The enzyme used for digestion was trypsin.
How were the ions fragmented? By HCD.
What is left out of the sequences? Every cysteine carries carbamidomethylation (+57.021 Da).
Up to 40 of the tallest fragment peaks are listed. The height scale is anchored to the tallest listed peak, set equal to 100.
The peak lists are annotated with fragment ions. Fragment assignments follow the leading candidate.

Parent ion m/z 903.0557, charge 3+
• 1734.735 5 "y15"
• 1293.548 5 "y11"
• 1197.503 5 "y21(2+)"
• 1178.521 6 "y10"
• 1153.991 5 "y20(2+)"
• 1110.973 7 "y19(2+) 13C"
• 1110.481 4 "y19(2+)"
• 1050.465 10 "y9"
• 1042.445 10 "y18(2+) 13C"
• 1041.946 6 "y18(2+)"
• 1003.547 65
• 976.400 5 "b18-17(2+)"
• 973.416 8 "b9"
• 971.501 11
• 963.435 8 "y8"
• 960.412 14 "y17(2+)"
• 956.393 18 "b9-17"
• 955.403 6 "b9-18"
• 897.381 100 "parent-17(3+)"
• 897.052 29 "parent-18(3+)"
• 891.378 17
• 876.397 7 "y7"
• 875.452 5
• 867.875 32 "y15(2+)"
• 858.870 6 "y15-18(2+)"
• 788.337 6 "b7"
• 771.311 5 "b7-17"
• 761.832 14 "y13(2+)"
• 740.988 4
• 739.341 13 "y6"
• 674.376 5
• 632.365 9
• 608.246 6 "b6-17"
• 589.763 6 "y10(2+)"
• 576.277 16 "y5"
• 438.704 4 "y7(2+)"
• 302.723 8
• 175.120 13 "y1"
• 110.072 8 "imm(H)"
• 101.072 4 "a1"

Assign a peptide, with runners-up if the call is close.
QGQSSHYGQPDTQDQSSHYGQTDR (99%)

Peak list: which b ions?
b7 and b9.

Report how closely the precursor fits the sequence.
Using the theoretical m/z of 903.0503, one obtains an error of +6.0 ppm.

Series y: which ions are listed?
y1, y5, y6, y7, y8, y9, y10, y11, y13, y15, y17, y18, y19, y20 and y21.